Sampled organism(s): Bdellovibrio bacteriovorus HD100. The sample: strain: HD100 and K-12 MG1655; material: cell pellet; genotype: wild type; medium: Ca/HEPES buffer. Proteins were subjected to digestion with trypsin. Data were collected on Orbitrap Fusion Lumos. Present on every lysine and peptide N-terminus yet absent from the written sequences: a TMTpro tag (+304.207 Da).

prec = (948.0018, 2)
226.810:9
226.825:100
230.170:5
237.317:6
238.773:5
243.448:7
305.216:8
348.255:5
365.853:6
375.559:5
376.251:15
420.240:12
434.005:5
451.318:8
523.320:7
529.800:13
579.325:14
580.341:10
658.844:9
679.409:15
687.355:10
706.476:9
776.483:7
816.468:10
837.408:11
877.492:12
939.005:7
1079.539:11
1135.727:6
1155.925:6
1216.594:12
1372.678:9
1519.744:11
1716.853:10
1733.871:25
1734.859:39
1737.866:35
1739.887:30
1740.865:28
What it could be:
1) AFGVHIEEEGLAYR [99%]
Modifications: only the fixed ones
Formula: C80[13C]7H132N20[15N]2O25
Calculated mass: 1893.9910 Da
Mass error: -1.0 ppm
Taxon: Bdellovibrio bacteriovorus
Order not fixed by the main ion series: I6-E7, L11-R14
Annotated peaks: 305.216 -> whole tag, 348.255 -> a1, 376.251 -> b1, 523.320 -> b2, 529.800 -> b7++, 579.325 -> y5, 580.341 -> b3, 658.844 -> b9++, 679.409 -> b4, 687.355 -> b10++, 816.468 -> b5, 837.408 -> y7, 939.005 -> prec-H2O++, 1079.539 -> y9, 1216.594 -> y10, 1372.678 -> y12, 1519.744 -> y13